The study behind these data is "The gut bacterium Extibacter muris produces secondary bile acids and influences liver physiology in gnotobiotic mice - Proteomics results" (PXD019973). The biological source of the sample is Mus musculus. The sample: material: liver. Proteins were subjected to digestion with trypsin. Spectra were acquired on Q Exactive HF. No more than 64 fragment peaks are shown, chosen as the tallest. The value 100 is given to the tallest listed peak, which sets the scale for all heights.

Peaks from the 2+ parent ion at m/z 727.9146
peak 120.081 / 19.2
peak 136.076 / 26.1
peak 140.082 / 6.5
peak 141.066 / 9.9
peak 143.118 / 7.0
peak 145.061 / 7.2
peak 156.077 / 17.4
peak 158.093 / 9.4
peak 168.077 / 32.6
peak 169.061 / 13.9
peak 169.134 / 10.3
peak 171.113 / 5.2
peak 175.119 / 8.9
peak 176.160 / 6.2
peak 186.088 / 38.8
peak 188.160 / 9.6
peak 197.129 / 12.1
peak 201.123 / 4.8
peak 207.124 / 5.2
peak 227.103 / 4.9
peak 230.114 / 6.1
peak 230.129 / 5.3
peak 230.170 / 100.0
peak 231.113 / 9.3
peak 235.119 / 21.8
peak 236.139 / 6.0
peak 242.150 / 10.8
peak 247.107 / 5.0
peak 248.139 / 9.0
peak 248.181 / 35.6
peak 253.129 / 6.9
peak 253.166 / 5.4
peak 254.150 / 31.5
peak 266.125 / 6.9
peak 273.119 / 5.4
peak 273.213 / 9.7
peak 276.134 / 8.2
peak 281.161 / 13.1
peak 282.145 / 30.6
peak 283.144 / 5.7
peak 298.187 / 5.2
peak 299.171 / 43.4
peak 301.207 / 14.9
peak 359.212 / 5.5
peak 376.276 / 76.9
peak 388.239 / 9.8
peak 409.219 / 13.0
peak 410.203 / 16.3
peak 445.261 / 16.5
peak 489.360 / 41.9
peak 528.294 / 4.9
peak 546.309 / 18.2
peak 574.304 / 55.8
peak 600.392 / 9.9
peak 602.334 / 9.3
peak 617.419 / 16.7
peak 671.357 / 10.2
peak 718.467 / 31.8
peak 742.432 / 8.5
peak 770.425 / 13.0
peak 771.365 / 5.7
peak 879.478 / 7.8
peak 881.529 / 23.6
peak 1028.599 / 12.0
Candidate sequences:
* QGIQFYTQLK[+229.1629]: very strong, 99%
Elemental formula: C65[13C]4H108N15[15N]O18
Calculated mass: 1453.8132 Da
Precursor error: +1.0 ppm
Matched intensity: 63%
Backbone bonds with an ion: 8 of 9
Protein match: Methylmalonate-semialdehyde/malonate-semialdehyde dehydrogenase [acylating], mitochondrial (Aldh6a1, Q9EQ20)
Organism: Mus musculus
Precursor neutral mass: 1453.815 Da
Ion assignments: 230.170 = intact tag, 376.276 = y1, 574.304 = b5, 299.171 = b3, 489.360 = y2, 186.088 = b2, 168.077 = b2-H2O, 718.467 = y4, 282.145 = b3-NH3, 136.076 = imm(Y), 881.529 = y5, 120.081 = imm(F), 617.419 = y3, 410.203 = b4-NH3, 169.061 = b2-NH3, 281.161 = b3-H2O, 409.219 = b4-H2O, 1028.599 = y6, 242.150 = int(IQ), 600.392 = y3-NH3, 158.093 = a2, 248.139 = int(QF-CO), 276.134 = int(QF), 143.118 = int(GI-CO), 230.114 = int(TQ), 171.113 = int(GI)